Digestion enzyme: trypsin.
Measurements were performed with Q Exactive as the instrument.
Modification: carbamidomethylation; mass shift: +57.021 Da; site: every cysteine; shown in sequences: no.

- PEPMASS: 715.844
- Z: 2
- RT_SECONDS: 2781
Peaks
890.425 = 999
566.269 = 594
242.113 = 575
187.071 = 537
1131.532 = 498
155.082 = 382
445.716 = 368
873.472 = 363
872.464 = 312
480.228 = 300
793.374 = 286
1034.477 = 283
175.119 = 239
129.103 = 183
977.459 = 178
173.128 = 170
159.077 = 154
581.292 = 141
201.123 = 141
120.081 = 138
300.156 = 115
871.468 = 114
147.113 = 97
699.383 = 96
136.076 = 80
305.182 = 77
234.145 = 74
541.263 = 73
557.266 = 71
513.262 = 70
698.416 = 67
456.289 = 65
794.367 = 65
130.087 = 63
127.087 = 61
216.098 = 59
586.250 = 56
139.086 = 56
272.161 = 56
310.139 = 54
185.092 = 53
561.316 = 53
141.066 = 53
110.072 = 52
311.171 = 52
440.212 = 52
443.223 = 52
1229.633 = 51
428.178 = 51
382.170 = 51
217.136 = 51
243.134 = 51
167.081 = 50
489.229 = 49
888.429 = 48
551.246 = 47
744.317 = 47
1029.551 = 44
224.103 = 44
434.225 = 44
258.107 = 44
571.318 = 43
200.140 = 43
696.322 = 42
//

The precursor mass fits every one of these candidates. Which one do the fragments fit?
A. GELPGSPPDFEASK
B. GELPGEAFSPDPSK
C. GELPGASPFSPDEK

A
For the b and y ions, the match counts are 17 for A, 9 for B and 8 for C.

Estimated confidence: almost certain, 99%
Fragment matches: 120.081 = imm(F) | 127.087 = int(PG-28) | 129.103 = y1-18 | 130.087 = y1-17 | 147.113 = y1 | 155.082 = int(PG) | 159.077 = a2 | 167.081 = int(SP-18) | 185.092 = int(SP) | 187.071 = b2 | 224.103 = int(PGS-18) | 234.145 = y2 | 242.113 = int(PGS) | 243.134 = int(EL) | 272.161 = a3 | 300.156 = b3 | 305.182 = y3 | 310.139 = int(PPD) | 434.225 = y4 | 445.716 = y8^2 | 480.228 = y9-18^2 | 489.229 = y9^2 | 541.263 = b6 | 551.246 = int(PGSPPD) | 557.266 = y11-18^2 | 566.269 = y11^2 | 581.292 = y5 | 586.250 = int(PPDFE) | 696.322 = y6 | 793.374 = y7 | 890.425 = y8 | 977.459 = y9 | 1034.477 = y10 | 1131.532 = y11